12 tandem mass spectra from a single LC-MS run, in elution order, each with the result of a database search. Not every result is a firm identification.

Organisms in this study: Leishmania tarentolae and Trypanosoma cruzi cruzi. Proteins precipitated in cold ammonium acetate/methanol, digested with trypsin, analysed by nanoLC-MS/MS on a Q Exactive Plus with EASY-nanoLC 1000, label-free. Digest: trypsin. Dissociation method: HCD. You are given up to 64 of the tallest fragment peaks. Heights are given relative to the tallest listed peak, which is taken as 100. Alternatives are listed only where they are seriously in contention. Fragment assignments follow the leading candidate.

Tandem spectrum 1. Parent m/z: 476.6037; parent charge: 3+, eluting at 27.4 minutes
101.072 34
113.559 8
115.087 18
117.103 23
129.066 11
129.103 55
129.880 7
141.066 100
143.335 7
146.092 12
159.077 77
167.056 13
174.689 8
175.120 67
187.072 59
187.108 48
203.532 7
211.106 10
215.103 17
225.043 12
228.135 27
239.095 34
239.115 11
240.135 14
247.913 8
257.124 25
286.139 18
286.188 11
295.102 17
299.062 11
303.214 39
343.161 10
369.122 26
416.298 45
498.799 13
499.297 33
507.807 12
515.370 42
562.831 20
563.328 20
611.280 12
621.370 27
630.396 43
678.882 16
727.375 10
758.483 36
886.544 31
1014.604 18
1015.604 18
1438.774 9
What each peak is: 175.120 is y1 +R; 303.214 is y2 +K; 416.298 is y3 +I; 515.370 is y4 +V; 630.396 is y5 +D; 758.483 is y6 +K; 886.544 is y7 +Q; 1014.604 is y8 +Q; 507.807 is y8^2; 621.370 is y10^2 +VQ; 678.882 is y11^2 +D; 187.072 is b2 +AD; 286.139 is b3 +V; 286.188 is y2-NH3; 498.799 is y8-H2O^2; 499.297 is y8-NH3^2; 562.831 is y9-H2O^2; 563.328 is y9-NH3^2; 159.077 is a2; 187.108 is int. DV-CO; 215.103 is int. DV; 228.135 is int. VQ; 257.124 is int. QQ; 343.161 is int. DVQ; 101.072 is Imm-Q; 1015.604 is y8 M+1
Interpretation: ADVQQQKDVIKR (0.99)
Mods: none; Intensity explained: 64%; From protein: DUF4139 domain-containing protein (LtaPh_3010400, A0A640KT96)

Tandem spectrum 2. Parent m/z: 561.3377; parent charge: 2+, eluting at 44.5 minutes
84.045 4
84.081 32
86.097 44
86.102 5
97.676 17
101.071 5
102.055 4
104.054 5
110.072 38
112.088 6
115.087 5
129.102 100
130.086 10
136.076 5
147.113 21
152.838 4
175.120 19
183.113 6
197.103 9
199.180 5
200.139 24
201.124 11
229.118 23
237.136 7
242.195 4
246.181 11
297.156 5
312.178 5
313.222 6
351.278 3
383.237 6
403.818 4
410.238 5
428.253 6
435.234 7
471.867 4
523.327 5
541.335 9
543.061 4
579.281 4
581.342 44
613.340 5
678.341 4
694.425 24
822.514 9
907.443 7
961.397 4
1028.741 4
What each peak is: 147.113 is y1 +K; 246.181 is y2 +V; 383.237 is y3 +H; 581.342 is y5 +PT; 694.425 is y6 +L; 822.514 is y7 +K; 229.118 is b2 +LD; 428.253 is b4 +AK; 541.335 is b5 +L; 129.102 is y1-H2O; 130.086 is y1-NH3; 410.238 is b4-H2O; 523.327 is b5-H2O; 201.124 is a2; 200.139 is int. AK; 237.136 is int. HV; 313.222 is int. AKL; 435.234 is int. PTHV; 84.081 is Imm-K-NH3; 86.097 is Imm-L/I; 110.072 is Imm-H
Interpretation: LDAKLPTHVK (0.99)
Mods: none; Intensity explained: 73%; From protein: Uncharacterized protein (LtaPh_3618400, A0A640KW77)

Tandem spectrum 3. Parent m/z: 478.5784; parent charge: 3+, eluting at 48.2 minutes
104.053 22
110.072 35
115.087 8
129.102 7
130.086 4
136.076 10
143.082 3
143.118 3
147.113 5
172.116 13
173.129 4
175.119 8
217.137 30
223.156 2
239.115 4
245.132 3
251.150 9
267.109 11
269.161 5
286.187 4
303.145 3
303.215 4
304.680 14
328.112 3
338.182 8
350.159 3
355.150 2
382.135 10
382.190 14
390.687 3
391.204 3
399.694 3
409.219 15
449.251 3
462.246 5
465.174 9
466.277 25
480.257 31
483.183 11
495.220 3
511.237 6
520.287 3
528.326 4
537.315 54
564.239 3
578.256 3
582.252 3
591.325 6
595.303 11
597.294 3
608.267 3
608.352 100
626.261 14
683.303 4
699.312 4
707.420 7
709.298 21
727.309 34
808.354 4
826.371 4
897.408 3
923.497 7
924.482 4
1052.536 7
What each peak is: 175.119 is y1 +R; 466.277 is y4 +PPP; 537.315 is y5 +A; 269.161 is y5^2; 608.352 is y6 +A; 304.680 is y6^2; 826.371 is b7; 897.408 is b8 +A; 449.251 is y4-NH3; 520.287 is y5-NH3; 591.325 is y6-NH3; 115.087 is int. AA-CO; 143.082 is int. AA; 223.156 is int. LH-CO; 251.150 is int. LH; 104.053 is Imm-M; 110.072 is Imm-H
Interpretation: LDEM(+15.99)LHAAAPPPR (0.90)
Mods: oxidation on M4; Intensity explained: 45%; From protein: Transmembrane protein (LtaPh_3507500, A0A640KTG8)

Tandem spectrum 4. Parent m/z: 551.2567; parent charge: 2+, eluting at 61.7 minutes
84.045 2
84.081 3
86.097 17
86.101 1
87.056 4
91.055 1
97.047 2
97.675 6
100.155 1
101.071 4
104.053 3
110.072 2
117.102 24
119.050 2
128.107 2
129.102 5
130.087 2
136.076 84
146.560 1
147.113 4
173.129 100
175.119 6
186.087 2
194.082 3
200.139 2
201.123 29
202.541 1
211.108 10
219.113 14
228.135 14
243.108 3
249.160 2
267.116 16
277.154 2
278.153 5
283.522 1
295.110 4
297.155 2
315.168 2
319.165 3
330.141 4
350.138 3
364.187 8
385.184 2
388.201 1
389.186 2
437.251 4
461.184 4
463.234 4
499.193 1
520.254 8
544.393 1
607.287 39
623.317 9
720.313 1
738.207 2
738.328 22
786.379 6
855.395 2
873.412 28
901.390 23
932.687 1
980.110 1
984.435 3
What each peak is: 147.113 is y1 +K; 278.153 is y2 +M; 463.234 is y4 +GQ; 520.254 is y5 +G; 607.287 is y6 +S; 738.328 is y7 +M; 901.390 is y8 +Y; 201.123 is b2 +SL; 364.187 is b3 +Y; 129.102 is y1-H2O; 130.087 is y1-NH3; 388.201 is y3-H2O; 389.186 is y3-NH3; 720.313 is y7-H2O; 173.129 is a2; 186.087 is int. GQ; 243.108 is int. GGQ; 249.160 is int. LY-CO; 267.116 is int. YM-CO; 277.154 is int. LY; 295.110 is int. YM; 330.141 is int. SGGQ; 84.045 is Imm-Q-NH3; 84.081 is Imm-K-NH3; 86.097 is Imm-L/I; 101.071 is Imm-Q; 104.053 is Imm-M; 136.076 is Imm-Y
Interpretation: SLYMSGGQMK (0.99)
Mods: none; Intensity explained: 70%; From protein: Pyruvate dehydrogenase E1 component subunit beta (LtaPh_2518000, A0A640KP99)
Apparently also in the isolation window: VQSYGEYVR (2+), giving 175.119 is y1; 228.135 is b2; 315.168 is b3; 437.251 is y3; 623.317 is y5; 786.379 is y6; 873.412 is y7

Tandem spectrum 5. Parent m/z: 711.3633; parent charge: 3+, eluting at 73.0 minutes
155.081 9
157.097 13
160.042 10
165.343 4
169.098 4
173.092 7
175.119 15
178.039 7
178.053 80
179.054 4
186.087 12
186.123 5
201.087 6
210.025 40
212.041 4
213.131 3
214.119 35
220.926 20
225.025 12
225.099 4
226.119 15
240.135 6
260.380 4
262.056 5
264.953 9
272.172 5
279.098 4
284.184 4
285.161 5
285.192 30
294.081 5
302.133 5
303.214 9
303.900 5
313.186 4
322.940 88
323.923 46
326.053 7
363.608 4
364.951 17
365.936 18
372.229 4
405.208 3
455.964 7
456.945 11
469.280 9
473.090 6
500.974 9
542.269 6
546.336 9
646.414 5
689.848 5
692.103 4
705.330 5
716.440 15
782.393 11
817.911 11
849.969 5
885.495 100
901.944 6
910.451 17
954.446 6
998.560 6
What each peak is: 303.214 is y2 +RK; 546.336 is y4 +KD; 716.440 is y6 +AV; 689.848 is y12^2; 782.393 is y14^2 +NA; 817.911 is y15^2 +A; 910.451 is y17^2 +GQ; 157.097 is b2 +VG; 214.119 is b3 +G; 313.186 is b4 +V; 901.944 is y17-NH3^2; 186.123 is a3; 285.192 is a4
Interpretation: VGGVGQANADDFDAVAVKDRK (0.90)
Mods: none; Intensity explained: 20%

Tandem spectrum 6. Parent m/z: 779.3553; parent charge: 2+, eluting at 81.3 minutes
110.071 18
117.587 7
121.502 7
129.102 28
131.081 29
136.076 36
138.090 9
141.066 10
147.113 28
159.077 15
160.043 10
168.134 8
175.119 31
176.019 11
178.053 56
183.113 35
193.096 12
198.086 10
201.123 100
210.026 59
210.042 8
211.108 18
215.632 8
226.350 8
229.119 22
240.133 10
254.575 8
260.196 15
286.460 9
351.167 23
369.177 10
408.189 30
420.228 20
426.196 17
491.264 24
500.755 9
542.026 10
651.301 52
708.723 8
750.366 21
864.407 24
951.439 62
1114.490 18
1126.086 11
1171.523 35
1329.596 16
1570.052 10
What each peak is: 147.113 is y1 +K; 260.196 is y2 +L; 420.228 is y3 +C(+57.02); 491.264 is y4 +A; 651.301 is y5 +C(+57.02); 750.366 is y6 +V; 864.407 is y7 +N; 951.439 is y8 +S; 1171.523 is y10 +GY; 1329.596 is y12 +GT; 229.119 is b2 +EV; 129.102 is y1-H2O; 211.108 is b2-H2O; 369.177 is b4-H2O; 426.196 is b5-H2O; 201.123 is a2; 131.081 is int. GT-CO; 141.066 is int. GT-H2O; 159.077 is int. GT; 136.076 is Imm-Y
Interpretation: EVGTGYSNVC(+57.02)AC(+57.02)LK (0.99)
Mods: carbamidomethylation on C10 and carbamidomethylation on C12; Intensity explained: 57%; From protein: BAR domain-containing protein (LtaPh_2312300, A0A640KMU0)

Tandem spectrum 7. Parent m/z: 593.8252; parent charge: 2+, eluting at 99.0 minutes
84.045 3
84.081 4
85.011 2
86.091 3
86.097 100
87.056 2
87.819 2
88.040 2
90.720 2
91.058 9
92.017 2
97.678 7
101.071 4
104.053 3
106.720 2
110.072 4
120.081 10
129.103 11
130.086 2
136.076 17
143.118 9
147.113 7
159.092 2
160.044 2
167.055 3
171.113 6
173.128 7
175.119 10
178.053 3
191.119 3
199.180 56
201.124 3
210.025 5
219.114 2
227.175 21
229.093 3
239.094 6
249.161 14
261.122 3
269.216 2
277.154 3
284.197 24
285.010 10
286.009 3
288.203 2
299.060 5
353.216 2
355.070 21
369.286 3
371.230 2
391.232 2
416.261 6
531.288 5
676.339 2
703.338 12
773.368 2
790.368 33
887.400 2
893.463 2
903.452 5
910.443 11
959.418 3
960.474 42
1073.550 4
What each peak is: 175.119 is y1 +R; 288.203 is y2 +L; 416.261 is y3 +Q; 531.288 is y4 +D; 703.338 is y6 +GD; 790.368 is y7 +S; 903.452 is y8 +L; 960.474 is y9 +G; 1073.550 is y10 +L; 227.175 is b2 +LL; 284.197 is b3 +G; 199.180 is a2; 143.118 is int. LG-CO; 171.113 is int. LG; 173.128 is int. LS-CO; 201.124 is int. LS; 371.230 is int. LGLS; 84.045 is Imm-Q-NH3; 86.097 is Imm-L/I; 88.040 is Imm-D; 101.071 is Imm-Q
Interpretation: LLGLSGDDQLR (0.99)
Mods: none; Intensity explained: 63%; From protein: Uncharacterized protein (LtaPh_2108900, A0A640KGJ5)

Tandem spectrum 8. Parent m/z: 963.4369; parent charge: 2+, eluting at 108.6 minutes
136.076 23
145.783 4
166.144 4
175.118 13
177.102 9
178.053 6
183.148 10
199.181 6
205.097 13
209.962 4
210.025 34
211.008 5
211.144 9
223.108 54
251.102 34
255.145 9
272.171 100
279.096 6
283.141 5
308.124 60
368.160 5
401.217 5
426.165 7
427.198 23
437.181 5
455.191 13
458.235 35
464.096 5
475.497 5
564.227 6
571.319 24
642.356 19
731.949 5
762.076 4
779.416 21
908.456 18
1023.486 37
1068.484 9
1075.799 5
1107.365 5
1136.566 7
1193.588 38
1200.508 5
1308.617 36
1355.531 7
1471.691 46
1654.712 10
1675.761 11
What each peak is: 175.118 is y1 +R; 272.171 is y2 +P; 401.217 is y3 +E; 458.235 is y4 +G; 571.319 is y5 +L; 642.356 is y6 +A; 779.416 is y7 +H; 908.456 is y8 +E; 1023.486 is y9 +D; 1136.566 is y10 +I; 1193.588 is y11 +G; 1308.617 is y12 +D; 1471.691 is y13 +Y; 1675.761 is y15 +GF; 251.102 is b2 +SY; 308.124 is b3 +G; 455.191 is b4 +F; 1654.712 is b15; 255.145 is y2-NH3; 437.181 is b4-H2O; 223.108 is a2; 427.198 is a4; 177.102 is int. GF-CO; 205.097 is int. GF; 279.096 is int. YD; 368.160 is int. YGF; 426.165 is int. FYD; 136.076 is Imm-Y
Interpretation: SYGFYDGIDEHALGEPR (0.99)
Mods: none; Intensity explained: 83%; From protein: Uncharacterized protein (LtaPh_3309100, A0A640KQB8)

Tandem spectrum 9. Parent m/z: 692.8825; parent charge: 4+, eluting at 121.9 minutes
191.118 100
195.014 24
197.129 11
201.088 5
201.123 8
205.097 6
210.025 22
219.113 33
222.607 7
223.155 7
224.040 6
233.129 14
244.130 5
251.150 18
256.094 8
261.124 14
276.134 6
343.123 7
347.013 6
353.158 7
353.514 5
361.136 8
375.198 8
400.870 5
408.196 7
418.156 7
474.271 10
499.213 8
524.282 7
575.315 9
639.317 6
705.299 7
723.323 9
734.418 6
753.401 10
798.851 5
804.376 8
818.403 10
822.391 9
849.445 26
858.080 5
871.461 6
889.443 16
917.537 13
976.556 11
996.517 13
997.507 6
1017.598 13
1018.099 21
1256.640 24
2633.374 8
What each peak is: 917.537 is y17^2; 1017.598 is y19^2 +SL; 219.113 is b2 +AF; 276.134 is b3 +G; 191.118 is a2; 244.130 is int. GVS; 361.136 is int. GSDT; 1018.099 is y19^2 M+1
Interpretation: AFGSDTGVSLSSVIAEKRGHLLAPLSR (0.60); alternatively other (0.40)
Apparently also in the isolation window: HNQQNTVPYFPLDTFTR (3+), giving 524.282 is y4; 822.391 is b7; 849.445 is y7; 996.517 is y8

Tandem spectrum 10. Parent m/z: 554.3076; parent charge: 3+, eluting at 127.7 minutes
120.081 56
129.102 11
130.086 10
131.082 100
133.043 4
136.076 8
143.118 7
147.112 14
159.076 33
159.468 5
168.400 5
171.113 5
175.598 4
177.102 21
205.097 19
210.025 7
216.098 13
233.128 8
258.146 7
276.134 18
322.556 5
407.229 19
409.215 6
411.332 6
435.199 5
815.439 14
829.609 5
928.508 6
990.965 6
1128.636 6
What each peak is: 147.112 is y1 +K; 407.229 is y3 +PY; 815.439 is y7; 1128.636 is y10 +SLL; 159.076 is b2 +SA; 216.098 is b3 +G; 129.102 is y1-H2O; 130.086 is y1-NH3; 131.082 is a2; 143.118 is int. AV-CO; 171.113 is int. AV; 177.102 is int. GF-CO; 205.097 is int. GF; 258.146 is int. AVS; 276.134 is int. AGF; 409.215 is int. LHAS; 120.081 is Imm-F; 136.076 is Imm-Y
Interpretation: SAGFAVSLLHASLPYK (0.90)
Mods: none; Intensity explained: 85%; From protein: Dead/DEAH box helicase-like protein (LtaPh_0908600, A0A640KF27)

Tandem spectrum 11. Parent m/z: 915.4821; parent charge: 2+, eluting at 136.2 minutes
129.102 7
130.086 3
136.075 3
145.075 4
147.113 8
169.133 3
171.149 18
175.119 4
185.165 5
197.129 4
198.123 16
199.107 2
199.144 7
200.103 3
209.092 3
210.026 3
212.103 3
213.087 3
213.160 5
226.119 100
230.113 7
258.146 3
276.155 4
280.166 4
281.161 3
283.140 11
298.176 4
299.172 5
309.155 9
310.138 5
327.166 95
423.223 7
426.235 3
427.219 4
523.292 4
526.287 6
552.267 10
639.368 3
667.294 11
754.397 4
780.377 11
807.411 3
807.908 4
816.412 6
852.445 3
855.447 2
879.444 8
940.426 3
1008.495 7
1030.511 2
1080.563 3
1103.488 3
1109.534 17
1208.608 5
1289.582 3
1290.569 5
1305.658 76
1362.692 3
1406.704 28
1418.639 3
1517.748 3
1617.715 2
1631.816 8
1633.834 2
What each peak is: 147.113 is y1 +K; 276.155 is y2 +E; 423.223 is y3 +F; 552.267 is y4 +E; 667.294 is y5 +D; 780.377 is y6 +I; 879.444 is y7 +V; 1008.495 is y8 +E; 1109.534 is y9 +T; 1208.608 is y10 +V; 1305.658 is y11 +P; 1406.704 is y12 +T; 1631.816 is y14 +PQ; 816.412 is y14^2; 199.144 is b2 +VV; 129.102 is y1-H2O; 130.086 is y1-NH3; 258.146 is y2-H2O; 1517.748 is y13-NH3; 807.411 is y14-H2O^2; 171.149 is a2; 280.166 is int. TPV-H2O; 298.176 is int. TPV; 309.155 is int. PQT-H2O; 327.166 is int. PQT; 426.235 is int. VPQT; 427.219 is int. PVTE; 526.287 is int. PVTEV; 639.368 is int. PVTEVI; 807.908 is y14-H2O^2 M+1
Interpretation: VVPQTPVTEVIDEFEK (0.99)
Mods: none; Intensity explained: 62%; From protein: Uncharacterized protein (LtaPh_3007200, A0A640KLP6)

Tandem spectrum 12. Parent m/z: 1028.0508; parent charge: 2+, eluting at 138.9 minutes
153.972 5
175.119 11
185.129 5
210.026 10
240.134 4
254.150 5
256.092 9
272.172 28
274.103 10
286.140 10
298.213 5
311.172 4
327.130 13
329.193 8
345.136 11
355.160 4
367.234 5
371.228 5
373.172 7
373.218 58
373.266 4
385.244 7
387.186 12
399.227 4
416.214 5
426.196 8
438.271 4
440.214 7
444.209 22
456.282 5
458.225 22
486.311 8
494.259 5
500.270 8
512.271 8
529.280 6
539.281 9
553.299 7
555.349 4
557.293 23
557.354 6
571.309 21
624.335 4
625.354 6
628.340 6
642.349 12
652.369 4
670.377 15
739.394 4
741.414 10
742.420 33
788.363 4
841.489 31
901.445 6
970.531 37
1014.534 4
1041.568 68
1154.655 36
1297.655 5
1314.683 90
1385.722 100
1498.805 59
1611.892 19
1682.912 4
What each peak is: 175.119 is y1 +R; 272.172 is y2 +P; 373.218 is y3 +T; 742.420 is y7; 841.489 is y8 +V; 970.531 is y9 +E; 1041.568 is y10 +A; 1154.655 is y11 +L; 1314.683 is y12 +C(+57.02); 1385.722 is y13 +A; 1498.805 is y14 +L; 1611.892 is y15 +L; 1682.912 is y16 +A; 286.140 is b3 +VAD; 373.172 is b4 +S; 444.209 is b5 +A; 557.293 is b6 +L; 670.377 is b7 +L; 741.414 is b8 +A; 901.445 is b9 +C(+57.02); 1014.534 is b10 +L; 1297.655 is y12-NH3; 355.160 is b4-H2O; 426.196 is b5-H2O; 539.281 is b6-H2O; 652.369 is b7-H2O; 416.214 is a5; 185.129 is int. AL; 256.092 is int. ADS-H2O; 274.103 is int. ADS; 298.213 is int. ALL; 385.244 is int. SALL; 387.186 is int. DSAL
Interpretation: VADSALLAC(+57.02)LAEVNAAITPR (0.99)
Mods: carbamidomethylation on C9; Intensity explained: 77%; From protein: Uncharacterized protein (LtaPh_3028900, A0A640KMF6)